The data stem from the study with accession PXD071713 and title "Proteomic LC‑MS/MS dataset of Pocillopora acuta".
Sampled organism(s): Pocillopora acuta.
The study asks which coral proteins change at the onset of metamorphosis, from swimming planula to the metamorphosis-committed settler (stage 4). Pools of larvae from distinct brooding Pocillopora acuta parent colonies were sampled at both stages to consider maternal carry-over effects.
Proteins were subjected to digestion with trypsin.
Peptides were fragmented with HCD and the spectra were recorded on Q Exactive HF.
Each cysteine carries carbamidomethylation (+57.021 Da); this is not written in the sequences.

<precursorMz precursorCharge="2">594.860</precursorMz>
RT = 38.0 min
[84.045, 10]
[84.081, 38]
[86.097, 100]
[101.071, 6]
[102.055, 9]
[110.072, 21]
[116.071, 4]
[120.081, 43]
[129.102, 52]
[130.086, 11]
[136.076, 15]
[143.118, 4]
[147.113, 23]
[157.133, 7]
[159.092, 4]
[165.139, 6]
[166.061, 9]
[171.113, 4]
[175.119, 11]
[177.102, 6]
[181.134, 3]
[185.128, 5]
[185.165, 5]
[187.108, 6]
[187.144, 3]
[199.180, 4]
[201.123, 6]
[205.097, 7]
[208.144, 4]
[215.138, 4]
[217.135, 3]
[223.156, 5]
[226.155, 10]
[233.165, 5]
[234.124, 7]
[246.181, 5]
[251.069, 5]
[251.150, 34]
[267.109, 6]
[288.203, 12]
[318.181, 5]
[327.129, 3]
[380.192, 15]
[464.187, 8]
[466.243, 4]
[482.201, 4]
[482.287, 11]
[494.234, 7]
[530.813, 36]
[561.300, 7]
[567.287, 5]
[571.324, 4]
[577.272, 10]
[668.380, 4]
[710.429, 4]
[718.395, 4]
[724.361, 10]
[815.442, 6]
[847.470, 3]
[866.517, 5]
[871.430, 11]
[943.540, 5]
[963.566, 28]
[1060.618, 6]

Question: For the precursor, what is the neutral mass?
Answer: Computed: 1187.705 Da. Method: (m/z − 1.00728) × 2.

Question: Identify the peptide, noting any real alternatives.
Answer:
* KPPGVFGLFVK [confident, 99%]

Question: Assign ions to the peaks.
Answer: 84.081 imm. K-NH3, 86.097 imm. L/I, 120.081 imm. F, 129.102 y1-H2O, 130.086 y1-NH3, 147.113 y1, 208.144 b2-H2O, 226.155 b2, 246.181 y2, 318.181 internal-FGL, 482.287 y9++, 530.813 y10++, 571.324 internal-PGVFGL, 710.429 y6, 866.517 y8, 943.540 b9, 963.566 y9, 1060.618 y10

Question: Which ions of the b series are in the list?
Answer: b2 and b9.

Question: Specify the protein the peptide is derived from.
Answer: HMG box domain-containing protein (pdam_00013114, A0A3M6TWC6, Pocillopora damicornis), residues 126 to 136 (shared; other genes: 1).

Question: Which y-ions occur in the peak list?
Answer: y1, y2, y6, y8, y9 and y10.

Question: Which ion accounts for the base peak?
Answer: m/z 86.097 is assigned as imm. L/I, that is, the immonium ion of leucine or isoleucine.